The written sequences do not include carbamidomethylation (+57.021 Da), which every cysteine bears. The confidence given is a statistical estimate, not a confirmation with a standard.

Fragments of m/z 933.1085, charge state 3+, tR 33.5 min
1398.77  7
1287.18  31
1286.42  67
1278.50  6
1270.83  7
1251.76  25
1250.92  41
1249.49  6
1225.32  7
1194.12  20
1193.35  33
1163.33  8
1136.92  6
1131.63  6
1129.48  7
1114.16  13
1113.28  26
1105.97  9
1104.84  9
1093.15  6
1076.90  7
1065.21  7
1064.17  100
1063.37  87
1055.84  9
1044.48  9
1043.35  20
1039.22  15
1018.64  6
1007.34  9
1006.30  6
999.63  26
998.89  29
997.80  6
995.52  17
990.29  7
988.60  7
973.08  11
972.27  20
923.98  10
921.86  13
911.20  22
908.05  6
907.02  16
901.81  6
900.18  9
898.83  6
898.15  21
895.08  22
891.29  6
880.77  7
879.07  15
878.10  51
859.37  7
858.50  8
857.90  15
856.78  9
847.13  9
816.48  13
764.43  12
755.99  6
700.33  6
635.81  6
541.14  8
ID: LLADCVEELNLQENLEEAHELCR, 90%
PTMs: only the fixed ones
Chemical formula: C116H189N33O43S2
Theoretical neutral mass: 2796.3058 Da
Precursor error: -0.8 ppm
Share of listed intensity explained: 38%
Backbone bonds with an ion: 8 of 22
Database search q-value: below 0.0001
Neutral mass: 2796.304 Da
Stretches of unproven order: E8-Q12, E13-E17, A18-R23
Peaks accounted for: 764.43 -> y12^2 or b13^2, 857.90 -> y21^3, 878.10 -> y14^2 or b15^2, 998.89 -> y16^2, 1007.34 -> b17^2, 1043.35 -> y8 or b9, 1063.37 -> y17^2, 1113.28 -> y18^2, 1193.35 -> y19^2, 1250.92 -> y20^2, 1286.42 -> y21^2, 1398.77 -> b12

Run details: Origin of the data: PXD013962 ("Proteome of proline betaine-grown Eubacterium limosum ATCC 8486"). Sample organism: Eubacterium limosum. Experimental condition: strain: ATCC 8486; material: cells; medium: defined medium with 50 mM proline betaine; treatment: growth substrate proline betaine. Enzyme: trypsin. MS used: Orbitrap Fusion. Expect fragment mass errors of up to 0.5 m/z.